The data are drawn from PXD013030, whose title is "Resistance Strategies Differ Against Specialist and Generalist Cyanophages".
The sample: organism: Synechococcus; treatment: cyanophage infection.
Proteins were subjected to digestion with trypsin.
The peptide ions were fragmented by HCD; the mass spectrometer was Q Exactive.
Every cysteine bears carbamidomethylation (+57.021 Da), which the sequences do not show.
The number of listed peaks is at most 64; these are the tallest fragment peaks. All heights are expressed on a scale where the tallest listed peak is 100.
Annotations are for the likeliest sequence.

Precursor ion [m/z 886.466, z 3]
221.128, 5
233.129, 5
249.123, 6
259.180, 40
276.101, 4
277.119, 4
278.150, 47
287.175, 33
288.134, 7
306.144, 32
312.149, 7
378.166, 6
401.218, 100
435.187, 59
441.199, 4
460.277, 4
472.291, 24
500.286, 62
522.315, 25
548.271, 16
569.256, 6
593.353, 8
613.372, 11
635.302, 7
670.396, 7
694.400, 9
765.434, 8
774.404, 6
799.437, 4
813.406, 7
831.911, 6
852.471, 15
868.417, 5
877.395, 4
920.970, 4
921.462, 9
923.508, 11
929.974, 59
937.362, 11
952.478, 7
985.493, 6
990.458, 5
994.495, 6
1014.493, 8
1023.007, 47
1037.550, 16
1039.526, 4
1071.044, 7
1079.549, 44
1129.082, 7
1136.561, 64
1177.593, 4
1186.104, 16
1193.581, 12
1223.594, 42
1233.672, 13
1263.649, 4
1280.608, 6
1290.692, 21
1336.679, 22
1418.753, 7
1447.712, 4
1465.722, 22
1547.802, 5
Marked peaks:
- y4+, 522.315
- y5+ +A, 593.353
- y6+ +T, 694.400
- y7+ +A, 765.434
- y8+ +S, 852.471
- y9+ +A, 923.508
- y10+ +N, 1037.550
- y12+ +PV, 1233.672
- y13+ +G, 1290.692
- y14+ +Q, 1418.753
- y15+ +E, 1547.802
- y15++, 774.404
- y16++ +D, 831.911
- y18++ +PV, 929.974
- y19++ +E, 994.495
- y20++ +G, 1023.007
- y21++ +L, 1079.549
- y22++ +V, 1129.082
- y23++ +N, 1186.104
- b2+ +(+26)-IF, 287.175
- b3+ +N, 401.218
- b4+ +V, 500.286
- b5+ +L, 613.372
- b6+ +G, 670.396
- b7+ +E, 799.437
- y18-H2O++, 920.970
- y18-NH3++, 921.462
- y19-H2O++, 985.493
- y20-NH3++, 1014.493
- y21-NH3++, 1071.044
- y23-NH3++, 1177.593
- a2+, 259.180
- a4+, 472.291
- int. EPVD, 441.199
- int. PVDEQ, 569.256
Interpretation: (+26)-IFNVLGEPVDEQGPVNASATAPIHR 85%; alternatively something else 15%
Precursor neutral mass: 2656.376 Da